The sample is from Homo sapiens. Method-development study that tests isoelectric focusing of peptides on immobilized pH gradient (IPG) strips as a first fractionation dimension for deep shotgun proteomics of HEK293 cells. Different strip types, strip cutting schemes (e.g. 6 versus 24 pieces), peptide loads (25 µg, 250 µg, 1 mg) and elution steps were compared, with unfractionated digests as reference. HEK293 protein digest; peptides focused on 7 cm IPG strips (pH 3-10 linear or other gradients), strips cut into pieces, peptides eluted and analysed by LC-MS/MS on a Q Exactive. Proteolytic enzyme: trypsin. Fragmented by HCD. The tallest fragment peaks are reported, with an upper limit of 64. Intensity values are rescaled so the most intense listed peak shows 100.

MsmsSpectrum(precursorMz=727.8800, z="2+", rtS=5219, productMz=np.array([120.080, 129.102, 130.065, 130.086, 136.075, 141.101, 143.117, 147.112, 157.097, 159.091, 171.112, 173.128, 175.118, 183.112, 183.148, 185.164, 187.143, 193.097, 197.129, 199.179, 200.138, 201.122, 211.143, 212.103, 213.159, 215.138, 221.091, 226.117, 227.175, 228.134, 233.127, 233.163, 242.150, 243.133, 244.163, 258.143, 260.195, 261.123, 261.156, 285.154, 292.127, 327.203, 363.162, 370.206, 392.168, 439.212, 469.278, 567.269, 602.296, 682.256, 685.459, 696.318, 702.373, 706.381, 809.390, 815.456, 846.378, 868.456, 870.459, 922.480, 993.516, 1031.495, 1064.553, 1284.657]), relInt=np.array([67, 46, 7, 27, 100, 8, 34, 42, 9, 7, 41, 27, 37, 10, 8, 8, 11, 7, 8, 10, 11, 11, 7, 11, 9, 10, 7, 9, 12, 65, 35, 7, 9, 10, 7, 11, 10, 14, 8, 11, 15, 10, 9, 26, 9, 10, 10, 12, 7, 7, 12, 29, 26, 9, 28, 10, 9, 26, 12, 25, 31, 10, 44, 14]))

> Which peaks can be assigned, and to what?
147.11: y1 +K
439.21: y3 +YQ[Deamidated]
567.27: y4 +Q
696.32: y5 +E
809.39: y6 +L
922.48: y7 +L
993.52: y8 +A
1064.55: y9 +A
1284.66: y11 +GY
171.11: b2 +VA
228.13: b3 +G
129.10: y1-H2O
130.09: y1-NH3
258.14: y2-H2O
870.46: b9-H2O
143.12: a2
200.14: a3
193.10: int(GY-CO)
199.18: int(LL-CO)
215.14: int(LE-CO)
221.09: int(GY)
227.18: int(LL)
243.13: int(LE)
292.13: int(QY)
363.16: int(AGYA)
136.08: immonium Y

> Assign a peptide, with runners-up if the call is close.
VAGYAALLEQYQ[Deamidated]K (confidence 0.95)

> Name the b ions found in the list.
b2 and b3.

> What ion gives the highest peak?
It is immonium Y at m/z 136.075: the immonium ion of tyrosine.